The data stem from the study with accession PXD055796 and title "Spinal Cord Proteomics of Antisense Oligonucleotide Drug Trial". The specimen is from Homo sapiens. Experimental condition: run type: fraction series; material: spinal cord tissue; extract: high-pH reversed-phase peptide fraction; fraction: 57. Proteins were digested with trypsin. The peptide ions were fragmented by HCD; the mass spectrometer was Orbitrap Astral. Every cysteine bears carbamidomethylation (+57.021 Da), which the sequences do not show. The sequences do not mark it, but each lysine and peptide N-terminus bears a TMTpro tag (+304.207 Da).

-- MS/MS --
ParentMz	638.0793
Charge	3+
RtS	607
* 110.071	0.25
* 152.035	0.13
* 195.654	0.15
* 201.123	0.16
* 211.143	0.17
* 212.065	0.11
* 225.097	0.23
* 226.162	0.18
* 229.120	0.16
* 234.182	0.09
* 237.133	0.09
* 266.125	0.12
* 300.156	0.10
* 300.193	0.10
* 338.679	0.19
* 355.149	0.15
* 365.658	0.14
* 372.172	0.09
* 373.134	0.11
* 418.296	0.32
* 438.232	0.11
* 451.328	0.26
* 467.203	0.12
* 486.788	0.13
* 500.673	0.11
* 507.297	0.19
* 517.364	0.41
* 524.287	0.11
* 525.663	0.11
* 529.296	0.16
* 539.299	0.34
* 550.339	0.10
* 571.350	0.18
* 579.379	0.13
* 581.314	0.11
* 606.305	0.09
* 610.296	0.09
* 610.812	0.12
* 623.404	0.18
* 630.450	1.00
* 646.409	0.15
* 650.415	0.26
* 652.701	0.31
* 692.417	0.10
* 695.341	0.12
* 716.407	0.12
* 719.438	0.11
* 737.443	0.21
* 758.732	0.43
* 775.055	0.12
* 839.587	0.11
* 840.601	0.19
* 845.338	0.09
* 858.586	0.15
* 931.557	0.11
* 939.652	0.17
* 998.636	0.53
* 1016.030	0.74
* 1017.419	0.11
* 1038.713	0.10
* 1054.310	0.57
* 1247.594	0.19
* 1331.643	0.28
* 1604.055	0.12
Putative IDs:
1. LVIPLVVHSAQK (99%)
Elemental formula: C77[13C]14H156N18[15N]4O21; Error: -0.3 ppm; Explained intensity: 29%; Bonds covered: 10 of 11; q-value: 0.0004; Stretches of unproven order: P4-L5
Interpreted peaks:
H immonium: 110.07
y1²⁺: 226.16
b1: 418.30
y1: 451.33
b2: 517.36
y2: 579.38
b3: 630.45
y3: 650.42
y4-H2O: 719.44
y4: 737.44
b5: 840.60
b6: 939.65
b7: 1038.71